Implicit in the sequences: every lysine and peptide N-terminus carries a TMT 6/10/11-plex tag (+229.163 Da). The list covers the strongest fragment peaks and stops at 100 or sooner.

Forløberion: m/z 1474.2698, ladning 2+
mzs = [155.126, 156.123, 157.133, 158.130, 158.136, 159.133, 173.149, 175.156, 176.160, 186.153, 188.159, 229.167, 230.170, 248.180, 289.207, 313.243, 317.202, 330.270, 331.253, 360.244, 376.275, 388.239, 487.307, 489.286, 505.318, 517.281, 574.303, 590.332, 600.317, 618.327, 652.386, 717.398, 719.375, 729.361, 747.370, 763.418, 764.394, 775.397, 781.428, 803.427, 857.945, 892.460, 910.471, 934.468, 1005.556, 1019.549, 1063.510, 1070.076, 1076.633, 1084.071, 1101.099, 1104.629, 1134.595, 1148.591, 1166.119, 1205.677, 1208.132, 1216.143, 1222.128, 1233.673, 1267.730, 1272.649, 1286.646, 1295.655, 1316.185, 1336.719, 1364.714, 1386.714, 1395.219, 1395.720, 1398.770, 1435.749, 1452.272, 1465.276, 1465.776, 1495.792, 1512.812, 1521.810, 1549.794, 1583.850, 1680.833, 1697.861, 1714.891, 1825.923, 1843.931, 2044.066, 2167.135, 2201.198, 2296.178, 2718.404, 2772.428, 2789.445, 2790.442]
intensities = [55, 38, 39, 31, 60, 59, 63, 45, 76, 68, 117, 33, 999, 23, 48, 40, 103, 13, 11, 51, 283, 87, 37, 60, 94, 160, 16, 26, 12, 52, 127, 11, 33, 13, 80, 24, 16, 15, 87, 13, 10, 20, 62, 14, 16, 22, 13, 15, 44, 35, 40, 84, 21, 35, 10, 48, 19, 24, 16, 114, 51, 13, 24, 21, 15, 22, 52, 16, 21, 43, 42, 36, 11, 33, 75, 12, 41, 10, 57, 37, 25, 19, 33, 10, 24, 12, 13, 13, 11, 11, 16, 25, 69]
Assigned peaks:
m/z 376.275: y_1 +K
m/z 505.318: y_2 +E
m/z 652.386: y_3 +F
m/z 781.428: y_4 +E
m/z 910.471: y_5 +E
m/z 1267.730: y_6 +K
m/z 1398.770: y_7 +M
m/z 1512.812: y_8 +N
m/z 1583.850: y_9 +A
m/z 1714.891: y_10 +M
m/z 857.945: y_10^2
m/z 1843.931: y_11 +E
m/z 2201.198: y_12 +K
m/z 1101.099: y_12^2
m/z 1216.143: y_14^2 +TE
m/z 1316.185: y_16^2 +AE
m/z 317.202: b_1 +S
m/z 388.239: b_2 +A
m/z 517.281: b_3 +E
m/z 618.327: b_4 +T
m/z 747.370: b_5 +E
m/z 1104.629: b_6 +K
m/z 1233.673: b_7 +E
m/z 1364.714: b_8 +M
m/z 1435.749: b_9 +A
m/z 1549.794: b_10 +N
m/z 775.397: b_10^2
m/z 1680.833: b_11 +M
m/z 1019.549: b_12^2 +K
m/z 2167.135: b_13 +E
m/z 1084.071: b_13^2
m/z 2296.178: b_14 +E
m/z 1148.591: b_14^2
m/z 1222.128: b_15^2 +F
m/z 1286.646: b_16^2 +E
m/z 487.307: y_2-H2O
m/z 763.418: y_4-H2O
m/z 892.460: y_5-H2O
m/z 1495.792: y_8-NH3
m/z 1697.861: y_10-NH3
m/z 1825.923: y_11-H2O
m/z 600.317: b_4-H2O
m/z 729.361: b_5-H2O
m/z 289.207: a_1
m/z 360.244: a_2
m/z 489.286: a_3
m/z 590.332: a_4
m/z 719.375: a_5
m/z 1076.633: a_6
m/z 1205.677: a_7
m/z 1336.719: a_8
m/z 1465.276: precursor-H2O^2
m/z 1465.776: precursor-NH3^2
m/z 717.398: int(ETEK)
m/z 230.170: whole tag
Suggested sequence: SAETEKEMANMKEEFEK - high
Mods: only the fixed ones
Formula: C116[13C]16H215N25[15N]4O41S2
Mass error: -8.1 ppm
Share of listed intensity explained: 75%
Backbone bonds with an ion: 16 of 16
Protein match: Myosin-1 (MYH1, Q8MJV0)
Location: 845-861
Precursor neutral mass: 2946.525 Da
Residues the ladder does not order: none

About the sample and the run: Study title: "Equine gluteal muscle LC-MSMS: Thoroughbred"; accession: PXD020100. Sampled organism(s): Equus caballus. Cleaved with trypsin. Acquisition instrument: Q Exactive HF.